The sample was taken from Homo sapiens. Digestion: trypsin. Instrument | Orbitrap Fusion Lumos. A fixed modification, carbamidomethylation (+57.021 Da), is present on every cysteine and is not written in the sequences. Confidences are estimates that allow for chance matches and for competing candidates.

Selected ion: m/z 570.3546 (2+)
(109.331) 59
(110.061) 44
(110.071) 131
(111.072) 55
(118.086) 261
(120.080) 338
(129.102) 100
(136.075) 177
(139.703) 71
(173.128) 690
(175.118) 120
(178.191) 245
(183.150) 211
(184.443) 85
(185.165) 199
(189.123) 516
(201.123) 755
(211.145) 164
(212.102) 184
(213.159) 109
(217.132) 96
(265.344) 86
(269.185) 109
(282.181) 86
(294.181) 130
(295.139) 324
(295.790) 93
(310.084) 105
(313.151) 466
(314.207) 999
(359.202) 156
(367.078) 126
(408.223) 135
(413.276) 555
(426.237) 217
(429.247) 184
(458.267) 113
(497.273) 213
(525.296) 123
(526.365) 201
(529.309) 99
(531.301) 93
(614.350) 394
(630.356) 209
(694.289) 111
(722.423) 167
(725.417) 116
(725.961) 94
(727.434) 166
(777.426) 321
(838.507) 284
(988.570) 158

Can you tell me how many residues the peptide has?
11 amino acid residues.

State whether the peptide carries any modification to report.
No modification to report.

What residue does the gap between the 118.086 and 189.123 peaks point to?
Peak-to-peak difference 71.037; matches alanine (A), residue mass 71.037.

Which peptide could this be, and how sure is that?
SLLVIPNTLAV
Posterior probability: 0.99

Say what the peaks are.
314.21: b3, 201.12: b2, 173.13: a2, 413.28: b4, 189.12: y2, 313.15: internal-PNT, 614.35: y6, 295.14: internal-PNT-H2O, 838.51: b8, 118.09: y1, 426.24: internal-IPNT, 497.27: internal-PNTLA, 183.15: internal-IP-CO, 526.37: b5, 185.17: internal-LV-CO, 212.10: internal-PN, 727.43: y7, 211.15: internal-IP, 213.16: internal-LV

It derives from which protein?
T-complex protein 1 subunit alpha (TCP1, P17987), residues 444 to 454.